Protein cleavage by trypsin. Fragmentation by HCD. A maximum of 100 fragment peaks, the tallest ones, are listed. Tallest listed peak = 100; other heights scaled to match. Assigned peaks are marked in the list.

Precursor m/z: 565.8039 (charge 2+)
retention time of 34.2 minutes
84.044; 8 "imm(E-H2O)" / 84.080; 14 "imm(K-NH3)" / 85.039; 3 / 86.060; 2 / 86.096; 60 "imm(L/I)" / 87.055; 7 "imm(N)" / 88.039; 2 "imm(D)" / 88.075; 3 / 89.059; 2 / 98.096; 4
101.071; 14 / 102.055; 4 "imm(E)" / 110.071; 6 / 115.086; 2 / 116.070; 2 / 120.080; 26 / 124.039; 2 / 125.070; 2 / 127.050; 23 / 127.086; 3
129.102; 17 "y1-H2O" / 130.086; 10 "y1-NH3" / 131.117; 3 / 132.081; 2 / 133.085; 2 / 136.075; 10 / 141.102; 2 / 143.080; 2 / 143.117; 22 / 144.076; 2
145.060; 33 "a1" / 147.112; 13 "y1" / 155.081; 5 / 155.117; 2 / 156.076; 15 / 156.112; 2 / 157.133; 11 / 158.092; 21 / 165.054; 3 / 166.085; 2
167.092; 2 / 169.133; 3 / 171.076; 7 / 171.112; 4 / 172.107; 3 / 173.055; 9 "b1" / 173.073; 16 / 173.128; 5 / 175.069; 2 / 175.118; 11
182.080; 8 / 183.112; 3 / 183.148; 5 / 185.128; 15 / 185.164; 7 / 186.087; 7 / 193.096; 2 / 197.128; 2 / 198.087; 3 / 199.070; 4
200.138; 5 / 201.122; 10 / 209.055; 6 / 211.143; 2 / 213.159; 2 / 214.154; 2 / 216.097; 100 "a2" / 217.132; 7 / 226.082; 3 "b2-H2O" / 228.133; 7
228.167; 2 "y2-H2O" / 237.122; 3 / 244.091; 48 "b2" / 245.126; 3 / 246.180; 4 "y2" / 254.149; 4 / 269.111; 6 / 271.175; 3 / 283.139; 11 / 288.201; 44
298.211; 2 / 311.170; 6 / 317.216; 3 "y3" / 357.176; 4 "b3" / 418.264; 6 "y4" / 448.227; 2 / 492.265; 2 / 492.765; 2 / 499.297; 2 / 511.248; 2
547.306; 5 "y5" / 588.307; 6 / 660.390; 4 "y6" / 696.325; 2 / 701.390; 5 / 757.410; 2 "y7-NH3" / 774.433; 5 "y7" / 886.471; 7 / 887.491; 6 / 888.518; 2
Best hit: [Carbamidomethyl]-DALNIETAVK [probable]
Formula: C48H83N13O18
Mass error: -4.1 ppm
Backbone bonds with an ion: 9 of 9
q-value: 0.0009
Neutral mass: 1129.593 Da